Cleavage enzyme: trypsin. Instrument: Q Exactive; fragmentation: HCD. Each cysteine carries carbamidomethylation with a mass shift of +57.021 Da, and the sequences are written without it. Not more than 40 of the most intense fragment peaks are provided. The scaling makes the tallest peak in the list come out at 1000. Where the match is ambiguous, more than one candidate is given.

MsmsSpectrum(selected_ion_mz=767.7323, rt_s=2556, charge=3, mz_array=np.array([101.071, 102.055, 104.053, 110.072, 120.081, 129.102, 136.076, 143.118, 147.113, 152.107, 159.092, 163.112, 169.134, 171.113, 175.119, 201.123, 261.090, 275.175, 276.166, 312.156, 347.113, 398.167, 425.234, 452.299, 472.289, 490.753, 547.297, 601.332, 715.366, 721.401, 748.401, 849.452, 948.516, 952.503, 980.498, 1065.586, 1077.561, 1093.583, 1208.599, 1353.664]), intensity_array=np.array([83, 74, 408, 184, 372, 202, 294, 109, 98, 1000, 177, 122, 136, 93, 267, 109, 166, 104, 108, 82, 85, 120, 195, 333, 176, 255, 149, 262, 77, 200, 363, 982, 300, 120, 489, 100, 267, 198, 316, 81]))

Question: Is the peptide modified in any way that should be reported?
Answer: Yes, record crotonylation on K17.

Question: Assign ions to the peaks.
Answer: immonium Q (101.071), immonium E (102.055), immonium M (104.053), immonium F (120.081), y1 (175.119), internal VT (201.123), internal ME (261.090), y2 (276.166), internal PGDQ (398.167), b8++ (425.234), b4 (452.299), y3 (472.289), b9++ (490.753), b10++ (547.297), y4 (601.332), b7 (721.401), y5 (748.401), b8 (849.452), y7 (948.516), a9 (952.503), b9 (980.498), a10 (1065.586), y8 (1077.561), b10 (1093.583), y9 (1208.599), b12 (1353.664)

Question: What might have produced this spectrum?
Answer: RPVVPGDQMIMEVTFEK[+68.0262]TR
ID confidence: 99%
Runners-up: nothing close